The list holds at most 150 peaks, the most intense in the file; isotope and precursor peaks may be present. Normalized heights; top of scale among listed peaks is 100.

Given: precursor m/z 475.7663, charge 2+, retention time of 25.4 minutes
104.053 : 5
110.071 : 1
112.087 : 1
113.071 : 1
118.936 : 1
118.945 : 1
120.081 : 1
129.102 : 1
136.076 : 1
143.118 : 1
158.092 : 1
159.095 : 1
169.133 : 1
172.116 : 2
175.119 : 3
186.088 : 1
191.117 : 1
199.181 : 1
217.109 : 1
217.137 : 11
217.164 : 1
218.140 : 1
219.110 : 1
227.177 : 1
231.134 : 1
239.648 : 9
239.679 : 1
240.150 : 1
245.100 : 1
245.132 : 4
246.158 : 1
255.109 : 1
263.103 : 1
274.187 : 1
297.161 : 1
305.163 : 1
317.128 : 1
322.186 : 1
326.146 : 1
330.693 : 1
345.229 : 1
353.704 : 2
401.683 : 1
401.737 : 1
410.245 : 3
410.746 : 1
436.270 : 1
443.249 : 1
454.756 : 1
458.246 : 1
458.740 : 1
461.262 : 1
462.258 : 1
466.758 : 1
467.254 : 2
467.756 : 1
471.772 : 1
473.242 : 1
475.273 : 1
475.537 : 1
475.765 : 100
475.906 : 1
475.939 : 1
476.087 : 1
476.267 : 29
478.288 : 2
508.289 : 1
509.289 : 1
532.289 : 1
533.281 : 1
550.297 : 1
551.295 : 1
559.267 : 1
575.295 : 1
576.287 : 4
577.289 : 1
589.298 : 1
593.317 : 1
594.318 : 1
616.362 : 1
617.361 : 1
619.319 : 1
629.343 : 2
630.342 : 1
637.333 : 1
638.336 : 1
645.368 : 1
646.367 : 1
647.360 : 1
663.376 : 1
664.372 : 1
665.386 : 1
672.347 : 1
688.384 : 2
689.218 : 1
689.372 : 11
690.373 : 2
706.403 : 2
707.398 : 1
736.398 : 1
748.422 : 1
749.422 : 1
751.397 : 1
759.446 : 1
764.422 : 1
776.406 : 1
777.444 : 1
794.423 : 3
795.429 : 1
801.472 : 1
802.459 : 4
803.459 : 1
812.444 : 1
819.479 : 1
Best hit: MLLDRFR
Confidence: near certain, 99%
Alternative assignments: n/a
Mods: none
Precursor mass error: +1.4 ppm
Bond coverage: 6 of 6
Protein match: indole-3-glycerol-phosphate synthase (Amuc_1533, B2ULG7)
Species: Akkermansia muciniphila
Stretches of unproven order: none
Fragment assignments: M immonium (104.053); R-NH3 immonium (112.087); F immonium (120.081); y1-NH3 (158.092); y1 (175.119); int. LL-CO (199.181); a2 (217.137); a2 isotope (218.140); int. LL (227.177); b2 (245.132); y4++ (297.161); y2-NH3 (305.163); y2 (322.186); y5++ (353.704); y6++ (410.245); y6++ isotope (410.746); y3-NH3 (461.262); precursor-H2O++ (466.758); precursor-NH3++ (467.254); precursor-NH3++ isotope (467.756); b4 (473.242); precursor++ (475.765); y3 (478.288); int. LDRF (532.289); y4-NH3 (576.287); y4-NH3 isotope (577.289); y4 (593.317); y4 isotope (594.318); b5 (629.343); b5 isotope (630.342); y5-H2O (688.384); y5-NH3 (689.372); y5-NH3 isotope (690.373); y5 (706.403); b6 (776.406); y6-H2O (801.472); y6-NH3 (802.459); y6-NH3 isotope (803.459); y6 (819.479)
Probably mixed in: MDKTIVVEYVAR [z=3] - y2 (246.158); y4 (508.289); b5 (589.298); y5 (637.333); y6 (736.398)

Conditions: Species sampled: Akkermansia muciniphila ATCC BAA-835. The sample: strain: MucT (ATCC BAA-835); material: cells; medium: basal medium; treatment: vehicle control; time: 21 h. The digesting enzyme was trypsin. Acquisition: HCD on Orbitrap Exploris 480.